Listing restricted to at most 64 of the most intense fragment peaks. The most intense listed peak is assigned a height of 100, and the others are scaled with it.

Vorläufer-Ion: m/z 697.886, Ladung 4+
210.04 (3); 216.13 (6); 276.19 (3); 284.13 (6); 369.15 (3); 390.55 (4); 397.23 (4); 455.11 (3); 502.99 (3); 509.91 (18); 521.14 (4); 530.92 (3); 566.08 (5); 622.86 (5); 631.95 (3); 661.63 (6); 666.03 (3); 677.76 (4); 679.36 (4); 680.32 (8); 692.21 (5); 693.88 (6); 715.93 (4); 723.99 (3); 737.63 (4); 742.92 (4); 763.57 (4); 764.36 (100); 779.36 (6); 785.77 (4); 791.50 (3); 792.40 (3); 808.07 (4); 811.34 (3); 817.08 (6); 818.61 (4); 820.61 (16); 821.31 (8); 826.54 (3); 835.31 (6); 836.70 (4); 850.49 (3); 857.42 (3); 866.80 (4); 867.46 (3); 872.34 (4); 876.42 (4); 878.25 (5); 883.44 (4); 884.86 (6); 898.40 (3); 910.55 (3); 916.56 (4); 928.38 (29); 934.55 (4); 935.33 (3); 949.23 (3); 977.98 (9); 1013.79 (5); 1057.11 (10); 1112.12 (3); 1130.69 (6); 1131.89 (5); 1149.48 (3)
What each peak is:
ion	m/z
y10	1130.69
y14^3	509.91
y15^2 +L	820.61
y17^2 +SQ	928.38
y18^2 +V	977.98
b9	835.31
b10 +V	934.55
b12 +SQ	1149.48
a3	216.13
b8 or y14^2	764.36
y10+i	1131.89
Assignment: GVSGTFQSAVSQLPADLPKIDFAALKK
Assignment confidence: good, 90%
Elemental formula: C127H206N32O38
Monoisotopic mass: 2787.5171 Da
Cleavages seen: 5 of 26
From protein: ATP synthase subunit d, mitochondrial (atp-5, Q17763)
Position in protein: 35-61
Precursor neutral mass: 2787.515 Da

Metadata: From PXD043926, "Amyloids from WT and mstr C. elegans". This sample is of Caenorhabditis elegans origin. Sample details: strain: N2; genotype: wild type; material: whole worms; time: young adult; extract: amyloid enrichment (water-recovered, NaCl-precipitated insoluble fraction). Digested with trypsin. MS instrument: Orbitrap Fusion Lumos | fragmentation: HCD. Expect fragment mass errors of up to 0.5 m/z.